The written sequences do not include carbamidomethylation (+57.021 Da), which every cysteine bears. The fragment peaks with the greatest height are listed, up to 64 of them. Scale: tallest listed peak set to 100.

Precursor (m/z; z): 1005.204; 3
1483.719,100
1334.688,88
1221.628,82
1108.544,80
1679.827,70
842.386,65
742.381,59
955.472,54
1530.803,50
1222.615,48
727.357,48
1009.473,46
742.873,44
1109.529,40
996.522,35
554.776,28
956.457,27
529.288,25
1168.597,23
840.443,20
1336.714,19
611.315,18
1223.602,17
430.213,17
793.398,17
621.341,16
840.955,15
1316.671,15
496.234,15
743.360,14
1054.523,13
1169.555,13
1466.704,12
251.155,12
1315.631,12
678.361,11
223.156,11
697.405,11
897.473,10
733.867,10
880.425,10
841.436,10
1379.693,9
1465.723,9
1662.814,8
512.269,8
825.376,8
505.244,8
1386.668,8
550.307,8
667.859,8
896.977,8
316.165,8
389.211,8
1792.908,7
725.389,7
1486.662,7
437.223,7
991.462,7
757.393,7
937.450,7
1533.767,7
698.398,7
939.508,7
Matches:
1) (ac)-MVSNPVHGLPFLPGTSFKDSTKTAFHR (confidence 0.20)
2) VRMAAVEHRHSSGLPYWPYLTAETLK with an M+1 precursor (confidence 0.05)
More than one sequence is compatible with the scan.
Precursor neutral mass: 3012.590 Da
Fragment annotation (top candidate): y5^2 (316.17); b11^2 (611.32); b12^2 (667.86); y15^2 (840.44); y16^2 (896.98); y16^2 M+1 (897.47); b11 (1221.63); b12-H2O (1316.67); b12 (1334.69); y15-NH3 (1662.81); y15 (1679.83); y16 (1792.91)

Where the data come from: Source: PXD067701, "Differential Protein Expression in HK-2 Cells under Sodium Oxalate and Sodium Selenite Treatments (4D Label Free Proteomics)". The sample originates from Homo sapiens. The sample: strain: HK-2; material: cells. Proteolysis: trypsin. Fragmentation by HCD; spectra measured on Q Exactive.